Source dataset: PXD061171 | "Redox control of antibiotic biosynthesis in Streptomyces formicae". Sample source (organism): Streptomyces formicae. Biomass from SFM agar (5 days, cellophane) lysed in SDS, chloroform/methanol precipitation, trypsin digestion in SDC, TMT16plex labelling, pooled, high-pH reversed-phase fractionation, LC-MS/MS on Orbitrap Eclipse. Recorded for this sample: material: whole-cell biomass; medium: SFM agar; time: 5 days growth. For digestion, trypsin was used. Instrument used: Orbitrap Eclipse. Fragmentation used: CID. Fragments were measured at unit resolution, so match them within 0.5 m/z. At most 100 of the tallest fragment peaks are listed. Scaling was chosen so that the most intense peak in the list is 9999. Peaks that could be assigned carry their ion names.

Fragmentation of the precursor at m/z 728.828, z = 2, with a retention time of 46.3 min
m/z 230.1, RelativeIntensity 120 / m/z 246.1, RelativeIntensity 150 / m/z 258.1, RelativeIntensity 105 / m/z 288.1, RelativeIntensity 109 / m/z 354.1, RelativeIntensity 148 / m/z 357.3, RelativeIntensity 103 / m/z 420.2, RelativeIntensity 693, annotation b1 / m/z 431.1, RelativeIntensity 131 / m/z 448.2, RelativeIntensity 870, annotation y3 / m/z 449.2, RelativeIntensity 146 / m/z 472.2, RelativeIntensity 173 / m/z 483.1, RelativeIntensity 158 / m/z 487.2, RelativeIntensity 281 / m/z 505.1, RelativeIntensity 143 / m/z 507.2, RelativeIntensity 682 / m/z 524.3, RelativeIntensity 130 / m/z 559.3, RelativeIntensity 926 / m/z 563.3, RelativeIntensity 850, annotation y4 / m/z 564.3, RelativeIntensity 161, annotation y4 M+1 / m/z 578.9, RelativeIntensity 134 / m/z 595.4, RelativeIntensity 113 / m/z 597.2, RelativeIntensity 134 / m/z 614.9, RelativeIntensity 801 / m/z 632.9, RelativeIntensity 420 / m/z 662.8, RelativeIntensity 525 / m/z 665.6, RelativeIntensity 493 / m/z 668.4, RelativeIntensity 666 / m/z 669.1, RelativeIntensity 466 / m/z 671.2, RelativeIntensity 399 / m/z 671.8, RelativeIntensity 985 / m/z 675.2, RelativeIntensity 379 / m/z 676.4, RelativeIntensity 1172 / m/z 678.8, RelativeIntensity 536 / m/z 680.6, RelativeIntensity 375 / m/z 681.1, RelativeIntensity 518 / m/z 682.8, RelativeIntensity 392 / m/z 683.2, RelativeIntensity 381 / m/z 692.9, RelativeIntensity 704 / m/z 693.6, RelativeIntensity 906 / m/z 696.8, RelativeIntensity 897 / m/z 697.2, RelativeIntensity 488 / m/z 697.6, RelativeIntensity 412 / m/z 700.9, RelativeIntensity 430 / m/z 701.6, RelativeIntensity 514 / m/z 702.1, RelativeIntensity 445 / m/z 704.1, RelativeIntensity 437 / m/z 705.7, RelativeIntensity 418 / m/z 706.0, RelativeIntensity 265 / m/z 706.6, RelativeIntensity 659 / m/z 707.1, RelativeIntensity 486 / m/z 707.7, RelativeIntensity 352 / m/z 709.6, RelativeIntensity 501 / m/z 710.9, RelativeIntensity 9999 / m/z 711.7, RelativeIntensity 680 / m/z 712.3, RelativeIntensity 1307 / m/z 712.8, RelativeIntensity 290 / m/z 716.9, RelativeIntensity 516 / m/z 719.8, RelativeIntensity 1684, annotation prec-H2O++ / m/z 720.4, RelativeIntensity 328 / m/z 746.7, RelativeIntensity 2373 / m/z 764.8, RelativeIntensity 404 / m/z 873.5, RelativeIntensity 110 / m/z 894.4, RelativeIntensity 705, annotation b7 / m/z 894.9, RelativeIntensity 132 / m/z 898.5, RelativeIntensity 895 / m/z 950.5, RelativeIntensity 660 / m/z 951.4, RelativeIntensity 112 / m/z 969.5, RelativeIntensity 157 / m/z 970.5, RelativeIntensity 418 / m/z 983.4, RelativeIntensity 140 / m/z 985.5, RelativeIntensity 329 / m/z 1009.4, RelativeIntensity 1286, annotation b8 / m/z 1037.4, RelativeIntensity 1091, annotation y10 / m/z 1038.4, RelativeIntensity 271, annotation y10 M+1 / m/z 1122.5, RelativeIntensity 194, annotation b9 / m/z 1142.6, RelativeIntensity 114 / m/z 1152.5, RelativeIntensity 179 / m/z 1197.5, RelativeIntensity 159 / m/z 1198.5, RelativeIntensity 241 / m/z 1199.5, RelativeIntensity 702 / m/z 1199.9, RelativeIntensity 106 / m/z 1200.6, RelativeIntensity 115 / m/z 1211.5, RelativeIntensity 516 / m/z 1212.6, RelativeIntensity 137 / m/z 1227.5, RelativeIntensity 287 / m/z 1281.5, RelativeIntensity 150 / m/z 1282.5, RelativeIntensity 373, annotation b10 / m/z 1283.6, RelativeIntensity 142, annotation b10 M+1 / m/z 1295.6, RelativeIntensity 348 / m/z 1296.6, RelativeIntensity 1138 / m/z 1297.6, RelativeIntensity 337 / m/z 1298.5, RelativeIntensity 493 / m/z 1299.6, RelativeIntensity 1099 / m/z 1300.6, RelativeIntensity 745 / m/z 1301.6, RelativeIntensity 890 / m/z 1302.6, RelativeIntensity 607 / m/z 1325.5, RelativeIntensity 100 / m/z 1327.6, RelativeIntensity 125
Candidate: [TMTpro]-DGGMGGDDLC[Carbamidomethyl]R (fairly high)
Modifications: a TMTpro tag on the N-terminus and carbamidomethylation on C10 | Calculated mass: 1455.6407 Da | Explained intensity: 15% | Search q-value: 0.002 | Measured neutral mass: 1455.641 Da | Order taken from the database: G2-D7